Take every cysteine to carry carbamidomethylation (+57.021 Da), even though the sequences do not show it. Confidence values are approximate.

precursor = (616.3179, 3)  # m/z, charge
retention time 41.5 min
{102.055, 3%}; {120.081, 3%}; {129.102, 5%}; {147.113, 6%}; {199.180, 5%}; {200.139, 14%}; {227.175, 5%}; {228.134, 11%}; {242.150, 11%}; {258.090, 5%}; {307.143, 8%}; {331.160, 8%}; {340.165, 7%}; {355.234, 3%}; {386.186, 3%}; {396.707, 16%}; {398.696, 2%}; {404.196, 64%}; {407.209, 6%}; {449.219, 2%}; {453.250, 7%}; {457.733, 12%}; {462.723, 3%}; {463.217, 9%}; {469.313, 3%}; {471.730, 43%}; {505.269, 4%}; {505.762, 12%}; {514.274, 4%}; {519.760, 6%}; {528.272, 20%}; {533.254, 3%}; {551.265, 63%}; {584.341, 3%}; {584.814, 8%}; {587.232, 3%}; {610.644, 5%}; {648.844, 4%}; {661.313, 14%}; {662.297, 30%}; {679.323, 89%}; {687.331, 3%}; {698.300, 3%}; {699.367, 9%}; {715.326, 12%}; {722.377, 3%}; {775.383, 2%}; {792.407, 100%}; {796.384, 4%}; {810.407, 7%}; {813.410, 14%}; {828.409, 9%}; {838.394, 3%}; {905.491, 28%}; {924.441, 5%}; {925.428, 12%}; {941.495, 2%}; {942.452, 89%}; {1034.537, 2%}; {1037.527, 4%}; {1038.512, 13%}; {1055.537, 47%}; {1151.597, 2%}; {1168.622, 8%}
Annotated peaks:
mz,ion
102.055,immonium E
120.081,immonium F
129.102,y1-H2O
147.113,y1
199.180,internal LI-CO
200.139,a2
227.175,internal LI
228.134,b2
242.150,internal IQ
258.090,internal PC
307.143,y2
340.165,y5²⁺
355.234,internal LIQ
386.186,y3-H2O
396.707,y6²⁺
398.696,b7-NH3²⁺
404.196,y3
407.209,b7²⁺
453.250,y7²⁺
462.723,b8-H2O²⁺
463.217,b8-NH3²⁺
469.313,b4
471.730,b8²⁺
519.760,b9-NH3²⁺
528.272,b9²⁺
533.254,y4-H2O
551.265,y4
584.341,b5
584.814,b10²⁺
610.644,prec-NH3³⁺
648.844,b11²⁺
662.297,y5-NH3
679.323,y5
699.367,b6
722.377,b12²⁺
775.383,y6-NH3
792.407,y6
796.384,b7-NH3
810.407,y13²⁺
813.410,b7
905.491,y7
924.441,b8-H2O
925.428,b8-NH3
942.452,b8
1034.537,y8
1037.527,b9-H2O
1038.512,b9-NH3
1055.537,b9
1151.597,b10-NH3
1168.622,b10
Plausible peptides:
1) NLKLDDNELIQFPCK, probability 99%
Chemical formula: C81H131N21O26S | Monoisotopic mass: 1845.9295 Da | Explained intensity: 90% | Backbone bonds with an ion: 12 of 14 | Measured neutral mass: 1845.932 Da

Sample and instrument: Conditions of this sample: run type: standard. These are HCD spectra. Source: synthetic peptides.